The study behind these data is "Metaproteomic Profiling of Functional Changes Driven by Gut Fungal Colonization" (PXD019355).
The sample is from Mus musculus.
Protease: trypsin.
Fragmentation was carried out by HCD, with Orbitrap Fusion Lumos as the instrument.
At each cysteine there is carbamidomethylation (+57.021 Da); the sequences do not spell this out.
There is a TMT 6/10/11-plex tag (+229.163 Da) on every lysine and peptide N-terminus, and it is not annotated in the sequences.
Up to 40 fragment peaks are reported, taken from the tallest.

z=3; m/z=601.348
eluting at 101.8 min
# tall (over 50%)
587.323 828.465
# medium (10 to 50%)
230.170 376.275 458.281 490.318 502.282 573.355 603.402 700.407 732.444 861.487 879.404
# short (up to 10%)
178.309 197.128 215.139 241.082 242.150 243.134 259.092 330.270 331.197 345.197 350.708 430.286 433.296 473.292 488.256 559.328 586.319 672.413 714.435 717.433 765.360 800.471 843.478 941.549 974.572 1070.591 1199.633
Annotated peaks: 376.275 = y1 | 490.318 = y2 | 603.402 = y3 | 732.444 = y4 | 861.487 = y5 | 974.572 = y6 | 345.197 = b1 | 458.281 = b2 | 587.323 = b3 | 700.407 = b4 | 828.465 = b5 | 941.549 = b6 | 1070.591 = b7 | 1199.633 = b8 | 473.292 = y2-NH3 | 714.435 = y4-H2O | 843.478 = y5-H2O | 430.286 = a2 | 559.328 = a3 | 672.413 = a4 | 800.471 = a5 | 215.139 = internal-LE-CO | 241.082 = internal-EE-H2O | 242.150 = internal-IQ | 243.134 = internal-LE | 259.092 = internal-EE | 230.170 = intact tag
Top hit: DLEIQIEELNK 0.99
Mods: only the fixed ones
Chemical formula: C74[13C]8H138N16[15N]2O26
Calculated monoisotopic mass: 1801.0239 Da
Explained intensity: 84%
Cleavages seen: 10 of 10
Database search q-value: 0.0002
Protein's organism: Mus musculus
Specificity: one end was not made by the enzyme